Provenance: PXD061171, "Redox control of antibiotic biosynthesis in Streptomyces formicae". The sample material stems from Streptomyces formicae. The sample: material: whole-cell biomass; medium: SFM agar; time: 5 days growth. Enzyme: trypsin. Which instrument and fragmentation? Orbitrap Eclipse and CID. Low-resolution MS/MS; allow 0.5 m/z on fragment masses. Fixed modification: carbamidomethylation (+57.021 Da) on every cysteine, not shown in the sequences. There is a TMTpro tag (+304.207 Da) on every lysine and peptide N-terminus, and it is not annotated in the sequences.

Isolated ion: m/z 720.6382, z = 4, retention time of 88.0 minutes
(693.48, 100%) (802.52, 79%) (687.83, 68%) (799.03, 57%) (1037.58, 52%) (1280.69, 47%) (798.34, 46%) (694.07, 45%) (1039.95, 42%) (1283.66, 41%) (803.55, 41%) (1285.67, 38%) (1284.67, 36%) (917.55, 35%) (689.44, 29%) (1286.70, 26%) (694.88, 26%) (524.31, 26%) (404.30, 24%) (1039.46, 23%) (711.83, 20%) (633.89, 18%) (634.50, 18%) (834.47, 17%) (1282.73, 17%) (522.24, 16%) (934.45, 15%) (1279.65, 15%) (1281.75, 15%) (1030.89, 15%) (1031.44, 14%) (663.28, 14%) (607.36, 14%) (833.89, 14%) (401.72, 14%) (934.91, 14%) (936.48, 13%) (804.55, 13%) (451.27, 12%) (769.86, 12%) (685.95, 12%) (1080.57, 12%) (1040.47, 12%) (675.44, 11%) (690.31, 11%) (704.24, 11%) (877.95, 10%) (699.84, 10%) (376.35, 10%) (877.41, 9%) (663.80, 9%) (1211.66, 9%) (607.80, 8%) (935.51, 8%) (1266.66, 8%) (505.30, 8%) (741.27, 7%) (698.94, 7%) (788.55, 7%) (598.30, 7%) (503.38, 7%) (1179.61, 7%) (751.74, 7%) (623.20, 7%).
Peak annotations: a1 at 376.35, b1 at 404.30, b2 at 503.38, y13++ at 663.28, b3 at 689.44, b3 M+1 at 690.31, y22+++ at 693.48, y15++ at 741.27, y16++ at 769.86, y17++ at 798.34, b4 at 802.52, b4 M+1 at 803.55, y18++ at 833.89, y19++ at 877.41, y20++ at 934.45, y22++ at 1039.95, b9-H2O at 1266.66
First choice: VVWLPLNSAGGGVTSDTGAHPGDLVR - 0.90
Mods: only the fixed ones | Elemental formula: C121[13C]7H204N34[15N]2O39 | Calculated monoisotopic mass: 2878.5262 Da | Mass error: -0.9 ppm | Matched intensity: 34% | Bonds covered: 11 of 25 | Order taken from the database: P5-L6, G12-V13, T14-R26